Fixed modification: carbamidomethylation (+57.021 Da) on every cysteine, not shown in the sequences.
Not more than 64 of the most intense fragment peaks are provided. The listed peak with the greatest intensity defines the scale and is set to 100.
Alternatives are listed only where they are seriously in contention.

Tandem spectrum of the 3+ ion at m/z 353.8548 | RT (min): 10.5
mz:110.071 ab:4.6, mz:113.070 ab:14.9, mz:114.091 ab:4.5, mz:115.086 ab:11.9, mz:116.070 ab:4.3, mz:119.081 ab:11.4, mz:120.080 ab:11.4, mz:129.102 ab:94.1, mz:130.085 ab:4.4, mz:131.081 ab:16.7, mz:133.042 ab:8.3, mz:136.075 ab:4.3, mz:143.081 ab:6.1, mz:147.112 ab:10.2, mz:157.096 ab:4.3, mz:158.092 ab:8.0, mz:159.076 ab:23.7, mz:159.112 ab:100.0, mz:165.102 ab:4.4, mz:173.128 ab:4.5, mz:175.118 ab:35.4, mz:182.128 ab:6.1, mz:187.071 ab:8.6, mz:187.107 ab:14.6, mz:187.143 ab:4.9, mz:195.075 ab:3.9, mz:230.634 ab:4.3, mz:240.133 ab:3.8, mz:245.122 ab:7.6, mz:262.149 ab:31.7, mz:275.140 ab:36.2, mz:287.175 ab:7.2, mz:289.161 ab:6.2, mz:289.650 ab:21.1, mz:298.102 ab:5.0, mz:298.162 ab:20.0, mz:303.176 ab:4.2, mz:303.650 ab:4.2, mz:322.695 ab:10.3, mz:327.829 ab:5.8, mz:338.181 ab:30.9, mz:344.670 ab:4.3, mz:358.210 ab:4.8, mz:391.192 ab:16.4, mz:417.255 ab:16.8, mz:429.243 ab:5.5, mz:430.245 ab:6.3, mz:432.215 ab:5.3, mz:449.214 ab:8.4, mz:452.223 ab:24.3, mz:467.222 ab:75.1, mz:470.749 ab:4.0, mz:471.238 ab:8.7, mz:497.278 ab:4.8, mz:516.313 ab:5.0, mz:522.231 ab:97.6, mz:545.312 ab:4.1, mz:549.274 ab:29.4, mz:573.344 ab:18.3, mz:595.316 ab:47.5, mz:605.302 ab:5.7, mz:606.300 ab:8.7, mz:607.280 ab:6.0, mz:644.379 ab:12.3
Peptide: TQDAAGVNKR
Reliability: favoured
Observed mass: 1058.543 Da
Assignments:
mz,ion
158.09,y1-NH3
175.12,y1
287.18,y5++
322.70,y6++
358.21,y7++
417.26,y3
470.75,y9-H2O++
471.24,y9-NH3++
573.34,y5
644.38,y6

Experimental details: Cleavage enzyme: trypsin. Fragmentation: HCD; instrument: Orbitrap Exploris 480.